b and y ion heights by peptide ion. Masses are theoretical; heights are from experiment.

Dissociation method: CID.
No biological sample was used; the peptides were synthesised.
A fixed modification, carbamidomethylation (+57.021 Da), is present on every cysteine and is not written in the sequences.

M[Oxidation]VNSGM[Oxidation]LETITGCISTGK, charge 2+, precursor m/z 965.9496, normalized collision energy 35
m/z: 305.182 | h: 0.05 | ion: y(3)
m/z: 361.154 | h: 0.05 | ion: b(3)
m/z: 392.214 | h: 0.25 | ion: y(4)
m/z: 448.186 | h: 0.04 | ion: b(4)
m/z: 468.745 | h: 0.01 | ion: y(9)++
m/z: 505.208 | h: 0.12 | ion: b(5)
m/z: 519.268 | h: 0.04 | ion: y(10)++
m/z: 583.790 | h: 0.02 | ion: y(11)++
m/z: 640.332 | h: 0.02 | ion: y(12)++
m/z: 652.243 | h: 0.06 | ion: b(6)
m/z: 665.329 | h: 0.12 | ion: y(6)
m/z: 722.350 | h: 0.49 | ion: y(7)
m/z: 742.360 | h: 0.04 | ion: y(14)++
m/z: 765.327 | h: 0.09 | ion: b(7)
m/z: 785.876 | h: 0.05 | ion: y(15)++
m/z: 823.398 | h: 1.00 | ion: y(8)
m/z: 842.898 | h: 0.27 | ion: y(16)++
m/z: 892.432 | h: 0.04 | ion: y(17)++
m/z: 894.370 | h: 0.21 | ion: b(8)
m/z: 936.482 | h: 0.35 | ion: y(9)
m/z: 995.417 | h: 0.07 | ion: b(9)
m/z: 1037.530 | h: 0.72 | ion: y(10)
m/z: 1108.501 | h: 0.21 | ion: b(10)
m/z: 1166.572 | h: 0.37 | ion: y(11)
m/z: 1209.549 | h: 0.15 | ion: b(11)
m/z: 1266.570 | h: 0.04 | ion: b(12)
m/z: 1279.656 | h: 0.30 | ion: y(12)
m/z: 1426.601 | h: 0.14 | ion: b(13)
m/z: 1483.713 | h: 0.15 | ion: y(14)
m/z: 1539.685 | h: 0.11 | ion: b(14)
m/z: 1570.745 | h: 0.14 | ion: y(15)
m/z: 1626.717 | h: 0.04 | ion: b(15)
m/z: 1684.788 | h: 0.07 | ion: y(16)
m/z: 1727.765 | h: 0.03 | ion: b(16)
m/z: 1783.856 | h: 0.01 | ion: y(17)
m/z: 1784.786 | h: 0.02 | ion: b(17)

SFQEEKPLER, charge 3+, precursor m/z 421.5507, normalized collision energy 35
m/z: 235.108 | h: 0.23 | ion: b(2)
m/z: 257.653 | h: 0.11 | ion: y(4)++
m/z: 304.162 | h: 0.01 | ion: y(2)
m/z: 321.700 | h: 0.03 | ion: y(5)++
m/z: 363.166 | h: 0.02 | ion: b(3)
m/z: 375.177 | h: 0.06 | ion: b(6)++
m/z: 386.222 | h: 0.09 | ion: y(6)++
m/z: 450.743 | h: 0.15 | ion: y(7)++
m/z: 492.209 | h: 0.03 | ion: b(4)
m/z: 514.298 | h: 1.00 | ion: y(4)
m/z: 588.306 | h: 0.06 | ion: y(9)++
m/z: 621.251 | h: 0.04 | ion: b(5)
m/z: 749.346 | h: 0.01 | ion: b(6)

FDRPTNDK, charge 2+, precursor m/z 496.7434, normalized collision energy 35
m/z: 147.113 | h: 0.07 | ion: y(1)
m/z: 239.119 | h: 0.01 | ion: y(4)++
m/z: 258.632 | h: 0.03 | ion: b(4)++
m/z: 262.140 | h: 0.08 | ion: y(2)
m/z: 263.103 | h: 0.05 | ion: b(2)
m/z: 366.177 | h: 1.00 | ion: b(6)++
m/z: 376.183 | h: 0.04 | ion: y(3)
m/z: 419.204 | h: 0.28 | ion: b(3)
m/z: 423.209 | h: 0.10 | ion: y(7)++
m/z: 477.230 | h: 0.08 | ion: y(4)
m/z: 516.257 | h: 0.01 | ion: b(4)
m/z: 574.283 | h: 0.22 | ion: y(5)
m/z: 617.304 | h: 0.08 | ion: b(5)
m/z: 730.384 | h: 0.05 | ion: y(6)
m/z: 731.347 | h: 0.18 | ion: b(6)
m/z: 845.411 | h: 0.07 | ion: y(7)
m/z: 846.374 | h: 0.52 | ion: b(7)

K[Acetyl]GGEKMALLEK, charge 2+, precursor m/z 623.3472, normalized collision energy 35
m/z: 228.134 | h: 0.10 | ion: b(2)
m/z: 276.155 | h: 0.24 | ion: y(2)
m/z: 285.156 | h: 0.11 | ion: b(3)
m/z: 352.704 | h: 0.02 | ion: y(6)++
m/z: 372.689 | h: 0.02 | ion: b(7)++
m/z: 389.239 | h: 0.29 | ion: y(3)
m/z: 414.198 | h: 0.21 | ion: b(4)
m/z: 416.752 | h: 0.02 | ion: y(7)++
m/z: 429.231 | h: 0.09 | ion: b(8)++
m/z: 481.273 | h: 0.01 | ion: y(8)++
m/z: 485.773 | h: 0.08 | ion: b(9)++
m/z: 502.324 | h: 0.20 | ion: y(4)
m/z: 509.784 | h: 0.14 | ion: y(9)++
m/z: 538.294 | h: 0.21 | ion: y(10)++
m/z: 542.293 | h: 0.09 | ion: b(5)
m/z: 550.294 | h: 0.08 | ion: b(10)++
m/z: 573.361 | h: 0.21 | ion: y(5)
m/z: 673.334 | h: 0.14 | ion: b(6)
m/z: 704.401 | h: 0.34 | ion: y(6)
m/z: 744.371 | h: 0.28 | ion: b(7)
m/z: 832.496 | h: 0.34 | ion: y(7)
m/z: 857.455 | h: 0.77 | ion: b(8)
m/z: 961.539 | h: 0.08 | ion: y(8)
m/z: 970.539 | h: 1.00 | ion: b(9)
m/z: 1018.560 | h: 0.26 | ion: y(9)
m/z: 1075.582 | h: 0.18 | ion: y(10)
m/z: 1099.582 | h: 0.76 | ion: b(10)

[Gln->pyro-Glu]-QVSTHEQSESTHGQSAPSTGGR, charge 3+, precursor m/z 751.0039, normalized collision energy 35
m/z: 239.124 | h: 0.02 | ion: y(5)++
m/z: 287.651 | h: 0.01 | ion: y(6)++
m/z: 289.162 | h: 0.01 | ion: y(3)
m/z: 390.210 | h: 0.01 | ion: y(4)
m/z: 399.187 | h: 0.01 | ion: b(4)
m/z: 459.225 | h: 0.02 | ion: y(10)++
m/z: 477.242 | h: 0.03 | ion: y(5)
m/z: 505.215 | h: 0.02 | ion: b(9)++
m/z: 527.755 | h: 0.33 | ion: y(11)++
m/z: 536.246 | h: 0.23 | ion: b(5)
m/z: 574.294 | h: 1.00 | ion: y(6)
m/z: 578.279 | h: 0.04 | ion: y(12)++
m/z: 599.255 | h: 0.02 | ion: b(11)++
m/z: 621.795 | h: 0.26 | ion: y(13)++
m/z: 645.331 | h: 0.45 | ion: y(7)
m/z: 665.289 | h: 0.35 | ion: b(6)
m/z: 667.784 | h: 0.26 | ion: b(12)++
m/z: 686.316 | h: 0.10 | ion: y(14)++
m/z: 696.295 | h: 0.36 | ion: b(13)++
m/z: 729.832 | h: 0.45 | ion: y(15)++
m/z: 732.363 | h: 0.73 | ion: y(8)
m/z: 760.324 | h: 0.27 | ion: b(14)++
m/z: 793.348 | h: 0.35 | ion: b(7)
m/z: 803.840 | h: 0.26 | ion: b(15)++
m/z: 839.359 | h: 0.19 | ion: b(16)++
m/z: 858.383 | h: 0.61 | ion: y(17)++
m/z: 860.422 | h: 0.25 | ion: y(9)
m/z: 880.380 | h: 0.06 | ion: b(8)
m/z: 887.885 | h: 0.02 | ion: b(17)++
m/z: 917.444 | h: 0.96 | ion: y(10)
m/z: 926.912 | h: 0.34 | ion: y(18)++
m/z: 931.401 | h: 0.02 | ion: b(18)++
m/z: 977.436 | h: 0.03 | ion: y(19)++
m/z: 981.925 | h: 0.01 | ion: b(19)++
m/z: 1009.422 | h: 0.19 | ion: b(9)
m/z: 1010.436 | h: 0.09 | ion: b(20)++
m/z: 1020.952 | h: 0.03 | ion: y(20)++
m/z: 1038.946 | h: 0.03 | ion: b(21)++
m/z: 1054.502 | h: 0.08 | ion: y(11)
m/z: 1096.454 | h: 0.06 | ion: b(10)
m/z: 1155.550 | h: 0.02 | ion: y(12)
m/z: 1197.502 | h: 0.08 | ion: b(11)
m/z: 1242.582 | h: 0.02 | ion: y(13)
m/z: 1334.561 | h: 0.02 | ion: b(12)

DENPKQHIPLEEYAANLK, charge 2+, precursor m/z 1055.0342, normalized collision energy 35
m/z: 374.240 | h: 0.02 | ion: y(3)
m/z: 445.277 | h: 0.03 | ion: y(4)
m/z: 456.173 | h: 0.01 | ion: b(4)
m/z: 516.314 | h: 0.03 | ion: y(5)
m/z: 584.267 | h: 0.01 | ion: b(5)
m/z: 586.807 | h: 0.01 | ion: b(10)++
m/z: 679.377 | h: 0.05 | ion: y(6)
m/z: 712.326 | h: 0.07 | ion: b(6)
m/z: 715.849 | h: 0.01 | ion: b(12)++
m/z: 763.404 | h: 0.01 | ion: y(13)++
m/z: 797.381 | h: 0.02 | ion: b(13)++
m/z: 808.420 | h: 0.06 | ion: y(7)
m/z: 827.452 | h: 0.03 | ion: y(14)++
m/z: 832.899 | h: 0.03 | ion: b(14)++
m/z: 849.385 | h: 0.08 | ion: b(7)
m/z: 868.418 | h: 0.03 | ion: b(15)++
m/z: 875.978 | h: 0.32 | ion: y(15)++
m/z: 925.439 | h: 0.11 | ion: b(16)++
m/z: 932.999 | h: 0.22 | ion: y(16)++
m/z: 937.463 | h: 0.04 | ion: y(8)
m/z: 962.469 | h: 0.50 | ion: b(8)
m/z: 981.981 | h: 0.17 | ion: b(17)++
m/z: 997.521 | h: 0.28 | ion: y(17)++
m/z: 1147.599 | h: 1.00 | ion: y(10)
m/z: 1172.606 | h: 0.03 | ion: b(10)
m/z: 1260.683 | h: 0.18 | ion: y(11)
m/z: 1301.648 | h: 0.05 | ion: b(11)
m/z: 1397.742 | h: 0.22 | ion: y(12)
m/z: 1430.691 | h: 0.04 | ion: b(12)
m/z: 1525.801 | h: 0.07 | ion: y(13)
m/z: 1593.754 | h: 0.02 | ion: b(13)
m/z: 1653.896 | h: 0.01 | ion: y(14)
m/z: 1664.792 | h: 0.03 | ion: b(14)
m/z: 1735.829 | h: 0.03 | ion: b(15)

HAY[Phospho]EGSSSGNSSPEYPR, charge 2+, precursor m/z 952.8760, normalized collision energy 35
m/z: 272.172 | h: 0.01 | ion: y(2)
m/z: 435.235 | h: 0.29 | ion: y(3)
m/z: 452.133 | h: 0.08 | ion: b(3)
m/z: 475.222 | h: 0.02 | ion: y(8)++
m/z: 547.249 | h: 0.01 | ion: y(10)++
m/z: 564.278 | h: 0.04 | ion: y(4)
m/z: 581.176 | h: 0.14 | ion: b(4)
m/z: 622.714 | h: 0.04 | ion: b(12)++
m/z: 638.197 | h: 0.06 | ion: b(5)
m/z: 661.330 | h: 1.00 | ion: y(5)
m/z: 662.792 | h: 0.09 | ion: y(13)++
m/z: 671.241 | h: 0.01 | ion: b(13)++
m/z: 725.229 | h: 0.10 | ion: b(6)
m/z: 727.313 | h: 0.05 | ion: y(14)++
m/z: 735.762 | h: 0.08 | ion: b(14)++
m/z: 748.362 | h: 0.24 | ion: y(6)
m/z: 812.261 | h: 0.04 | ion: b(7)
m/z: 817.294 | h: 0.04 | ion: b(15)++
m/z: 835.394 | h: 0.15 | ion: y(7)
m/z: 848.828 | h: 0.09 | ion: y(15)++
m/z: 865.820 | h: 0.04 | ion: b(16)++
m/z: 884.346 | h: 0.07 | ion: y(16)++
m/z: 899.293 | h: 0.26 | ion: b(8)
m/z: 956.315 | h: 0.01 | ion: b(9)
m/z: 1006.459 | h: 0.30 | ion: y(9)
m/z: 1070.358 | h: 0.13 | ion: b(10)
m/z: 1093.491 | h: 0.18 | ion: y(10)
m/z: 1157.390 | h: 0.10 | ion: b(11)
m/z: 1180.523 | h: 0.16 | ion: y(11)
m/z: 1244.422 | h: 0.15 | ion: b(12)
m/z: 1267.555 | h: 0.10 | ion: y(12)
m/z: 1324.576 | h: 0.31 | ion: y(13)
m/z: 1341.474 | h: 0.03 | ion: b(13)
m/z: 1453.619 | h: 0.35 | ion: y(14)
m/z: 1470.517 | h: 0.16 | ion: b(14)
m/z: 1633.580 | h: 0.16 | ion: b(15)
m/z: 1696.649 | h: 0.20 | ion: y(15)
m/z: 1730.633 | h: 0.01 | ion: b(16)
m/z: 1767.686 | h: 0.02 | ion: y(16)

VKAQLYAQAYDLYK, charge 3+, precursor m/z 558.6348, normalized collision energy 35
m/z: 228.171 | h: 0.07 | ion: b(2)
m/z: 270.679 | h: 0.02 | ion: b(5)++
m/z: 299.208 | h: 0.02 | ion: b(3)
m/z: 310.176 | h: 0.10 | ion: y(2)
m/z: 351.179 | h: 0.08 | ion: y(5)++
m/z: 352.211 | h: 0.10 | ion: b(6)++
m/z: 386.697 | h: 0.13 | ion: y(6)++
m/z: 387.729 | h: 0.31 | ion: b(7)++
m/z: 423.260 | h: 0.07 | ion: y(3)
m/z: 427.266 | h: 0.13 | ion: b(4)
m/z: 450.727 | h: 0.37 | ion: y(7)++
m/z: 451.758 | h: 0.65 | ion: b(8)++
m/z: 486.245 | h: 0.37 | ion: y(8)++
m/z: 487.277 | h: 0.75 | ion: b(9)++
m/z: 538.287 | h: 0.21 | ion: y(4)
m/z: 540.350 | h: 0.32 | ion: b(5)
m/z: 567.777 | h: 0.13 | ion: y(9)++
m/z: 568.809 | h: 0.05 | ion: b(10)++
m/z: 624.319 | h: 0.24 | ion: y(10)++
m/z: 626.322 | h: 0.06 | ion: b(11)++
m/z: 682.864 | h: 0.07 | ion: b(12)++
m/z: 688.348 | h: 0.04 | ion: y(11)++
m/z: 701.350 | h: 1.00 | ion: y(5)
m/z: 703.414 | h: 0.43 | ion: b(6)
m/z: 723.867 | h: 0.19 | ion: y(12)++
m/z: 764.396 | h: 0.16 | ion: b(13)++
m/z: 772.388 | h: 0.88 | ion: y(6)
m/z: 774.451 | h: 0.45 | ion: b(7)
m/z: 787.914 | h: 0.01 | ion: y(13)++
m/z: 900.446 | h: 0.28 | ion: y(7)
m/z: 902.509 | h: 0.13 | ion: b(8)
m/z: 971.483 | h: 0.17 | ion: y(8)
m/z: 973.547 | h: 0.07 | ion: b(9)
m/z: 1134.547 | h: 0.02 | ion: y(9)

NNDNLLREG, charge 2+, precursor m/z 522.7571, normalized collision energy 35
m/z: 205.082 | h: 0.10 | ion: y(2)
m/z: 229.093 | h: 0.19 | ion: b(2)
m/z: 294.179 | h: 0.02 | ion: y(5)++
m/z: 344.120 | h: 0.12 | ion: b(3)
m/z: 351.201 | h: 0.02 | ion: y(6)++
m/z: 361.183 | h: 1.00 | ion: y(3)
m/z: 408.714 | h: 0.04 | ion: y(7)++
m/z: 420.720 | h: 0.21 | ion: b(7)++
m/z: 458.163 | h: 0.14 | ion: b(4)
m/z: 465.736 | h: 0.24 | ion: y(8)++
m/z: 474.267 | h: 0.84 | ion: y(4)
m/z: 485.241 | h: 0.70 | ion: b(8)++
m/z: 571.247 | h: 0.30 | ion: b(5)
m/z: 587.351 | h: 0.21 | ion: y(5)
m/z: 684.331 | h: 0.26 | ion: b(6)
m/z: 701.394 | h: 0.42 | ion: y(6)
m/z: 816.421 | h: 0.51 | ion: y(7)
m/z: 840.432 | h: 0.45 | ion: b(7)
m/z: 930.464 | h: 0.02 | ion: y(8)

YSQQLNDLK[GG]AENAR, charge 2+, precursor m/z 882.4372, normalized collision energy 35
m/z: 360.199 | h: 0.18 | ion: y(3)
m/z: 379.161 | h: 0.02 | ion: b(3)
m/z: 458.254 | h: 0.01 | ion: y(7)++
m/z: 489.242 | h: 0.30 | ion: y(4)
m/z: 507.220 | h: 0.12 | ion: b(4)
m/z: 515.767 | h: 0.01 | ion: y(8)++
m/z: 560.279 | h: 1.00 | ion: y(5)
m/z: 602.801 | h: 0.06 | ion: b(9)++
m/z: 620.304 | h: 0.18 | ion: b(5)
m/z: 629.331 | h: 0.01 | ion: y(10)++
m/z: 693.360 | h: 0.02 | ion: y(11)++
m/z: 702.841 | h: 0.01 | ion: b(11)++
m/z: 734.347 | h: 0.08 | ion: b(6)
m/z: 757.390 | h: 0.07 | ion: y(12)++
m/z: 759.863 | h: 0.02 | ion: b(12)++
m/z: 795.381 | h: 0.01 | ion: b(13)++
m/z: 800.906 | h: 0.10 | ion: y(13)++
m/z: 802.417 | h: 0.57 | ion: y(6)
m/z: 849.374 | h: 0.18 | ion: b(7)
m/z: 915.501 | h: 0.40 | ion: y(7)
m/z: 962.458 | h: 0.16 | ion: b(8)
m/z: 1030.528 | h: 0.36 | ion: y(8)
m/z: 1144.571 | h: 0.83 | ion: y(9)
m/z: 1204.596 | h: 0.38 | ion: b(9)
m/z: 1257.655 | h: 0.38 | ion: y(10)
m/z: 1275.633 | h: 0.11 | ion: b(10)
m/z: 1385.713 | h: 0.14 | ion: y(11)
m/z: 1404.675 | h: 0.12 | ion: b(11)
m/z: 1518.718 | h: 0.03 | ion: b(12)
m/z: 1589.755 | h: 0.06 | ion: b(13)